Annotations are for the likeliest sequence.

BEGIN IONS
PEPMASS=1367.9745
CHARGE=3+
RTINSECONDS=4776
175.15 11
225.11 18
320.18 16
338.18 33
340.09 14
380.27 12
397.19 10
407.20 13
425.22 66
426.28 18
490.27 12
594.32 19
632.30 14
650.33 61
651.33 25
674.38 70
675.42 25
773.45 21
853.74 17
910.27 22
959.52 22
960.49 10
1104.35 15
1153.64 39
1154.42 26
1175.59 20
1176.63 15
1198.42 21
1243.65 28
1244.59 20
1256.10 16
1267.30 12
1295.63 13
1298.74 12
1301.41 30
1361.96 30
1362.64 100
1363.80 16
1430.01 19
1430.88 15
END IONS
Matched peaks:
175.15 y1 +R
490.27 y4 +PFA
674.38 y6 +PS
773.45 y7 +V
959.52 y9 +GE
1175.59 y11 +SE
1267.30 y24^2
1430.01 y27^2 +PVE
1301.41 y37^3
338.18 b3 +LSH
425.22 b4 +S
650.33 b6 +PQ
1243.65 b12
910.27 b17^2
1362.64 b26^2
320.18 b3-18
407.20 b4-18
632.30 b6-18
397.19 a4
853.74 b16^2 or y16^2
1198.42 b23^2 or y23^2
1361.96 prec-18^3
426.28 b4 M+1
651.33 b6 M+1
675.42 y6 M+1
960.49 y9 M+1
1176.63 y11 M+1
1244.59 b12 M+1
Proposed peptide: LSHSPQPPNLGDPVEHLSETSGDSLEAMSEGEVPSPFAR at M+1 [0.50]; or LSHSPQPPN(deam)LGDPVEHLSETSGDSLEAMSEGEVPSPFAR [0.10]
Precursor neutral mass: 4100.902 Da (M+1 peak)

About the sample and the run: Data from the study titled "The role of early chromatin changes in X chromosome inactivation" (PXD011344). Sampled organism(s): Mus musculus. Sample details: strain: TX1072 female embryonic stem cell line or derived clone; material: embryonic stem cell nuclear extract; extract: anti-FLAG immunoprecipitation, on-bead digest. Enzyme used for proteolysis: trypsin. Setup: Orbitrap Fusion, HCD. Fragment m/z values are accurate only to about 0.5.